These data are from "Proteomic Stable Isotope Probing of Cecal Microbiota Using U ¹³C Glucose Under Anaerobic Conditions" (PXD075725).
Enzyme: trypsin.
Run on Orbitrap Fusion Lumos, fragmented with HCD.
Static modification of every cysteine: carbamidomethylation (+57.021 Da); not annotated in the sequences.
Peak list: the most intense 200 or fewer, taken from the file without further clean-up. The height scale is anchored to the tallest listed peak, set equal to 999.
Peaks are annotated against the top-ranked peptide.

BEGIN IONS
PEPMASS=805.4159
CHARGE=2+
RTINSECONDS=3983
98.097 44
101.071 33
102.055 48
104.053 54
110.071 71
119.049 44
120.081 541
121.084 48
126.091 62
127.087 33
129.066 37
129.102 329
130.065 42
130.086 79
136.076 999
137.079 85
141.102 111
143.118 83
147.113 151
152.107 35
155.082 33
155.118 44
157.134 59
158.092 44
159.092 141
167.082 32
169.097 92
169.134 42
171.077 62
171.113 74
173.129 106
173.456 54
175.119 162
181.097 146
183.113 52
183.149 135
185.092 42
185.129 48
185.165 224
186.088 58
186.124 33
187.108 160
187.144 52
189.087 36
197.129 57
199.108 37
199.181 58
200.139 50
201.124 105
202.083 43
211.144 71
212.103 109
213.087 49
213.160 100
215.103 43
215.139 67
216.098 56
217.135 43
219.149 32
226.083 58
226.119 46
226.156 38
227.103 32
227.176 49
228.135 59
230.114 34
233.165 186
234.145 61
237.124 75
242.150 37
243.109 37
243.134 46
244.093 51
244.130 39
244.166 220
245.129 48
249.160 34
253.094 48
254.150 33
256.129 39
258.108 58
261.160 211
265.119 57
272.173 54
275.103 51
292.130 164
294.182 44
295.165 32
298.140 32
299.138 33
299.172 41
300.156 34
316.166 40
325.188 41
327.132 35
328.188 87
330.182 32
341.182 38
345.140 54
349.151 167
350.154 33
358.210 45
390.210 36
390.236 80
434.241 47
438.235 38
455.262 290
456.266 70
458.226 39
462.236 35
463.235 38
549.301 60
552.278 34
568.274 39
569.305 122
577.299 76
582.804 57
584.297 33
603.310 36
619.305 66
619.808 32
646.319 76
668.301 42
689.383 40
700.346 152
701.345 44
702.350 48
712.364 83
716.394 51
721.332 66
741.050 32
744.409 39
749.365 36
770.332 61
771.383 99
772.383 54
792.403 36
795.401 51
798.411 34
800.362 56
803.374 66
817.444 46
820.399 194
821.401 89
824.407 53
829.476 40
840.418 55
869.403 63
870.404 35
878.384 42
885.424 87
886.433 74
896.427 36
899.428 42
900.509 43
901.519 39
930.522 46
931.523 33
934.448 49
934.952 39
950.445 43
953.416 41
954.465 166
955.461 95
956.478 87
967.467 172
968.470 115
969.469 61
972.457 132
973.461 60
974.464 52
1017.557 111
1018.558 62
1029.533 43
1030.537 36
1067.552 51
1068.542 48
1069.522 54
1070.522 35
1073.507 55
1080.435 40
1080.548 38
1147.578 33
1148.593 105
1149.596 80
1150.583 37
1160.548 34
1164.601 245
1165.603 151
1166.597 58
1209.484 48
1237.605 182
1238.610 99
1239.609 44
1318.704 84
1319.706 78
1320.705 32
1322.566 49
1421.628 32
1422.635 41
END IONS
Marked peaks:
147.11: y1
234.15: y2
390.24: y4
689.38: y7
817.44: y8
930.52: y9
1017.56: y10
1148.59: y11
1318.70: y13
292.13: b2
349.15: b3
462.24: b4
129.10: y1-H2O
130.09: y1-NH3
275.10: b2-NH3
434.24: a4
226.12: int. GVS-H2O
242.15: int. ALG
244.13: int. GVS
299.17: int. QGL
300.16: int. DAL
101.07: imm Q
104.05: imm M
136.08: imm Y
137.08: imm Y M+1
350.15: b3 M+1
931.52: y9 M+1
1018.56: y10 M+1
1149.60: y11 M+1
1319.71: y13 M+1
1320.71: y13 M+2
Proposed peptide: YQGLMSLQDALGVSK
Probability: 99%
Modifications: none
Formula: C70H116N18O23S
Monoisotopic mass: 1608.8181 Da
Precursor error: -0.6 ppm
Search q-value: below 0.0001
Neutral mass: 1608.817 Da
Stretches of unproven order: Y1-Q2, D9-L11, G12-V13
Likely also present: APFFSNGVFLSSSTSNAMNPNPK, 3+, precursor 805.39. Ions: b2 169.10, y2 244.17, b3 316.17, y3 358.21, y4 455.26, b4 463.24, y5 569.31, y6 700.35, b7 721.33, y7 771.38, b8 820.40, y8 885.42, b9 967.47, y9 972.46, y10 1073.51, b10 1080.55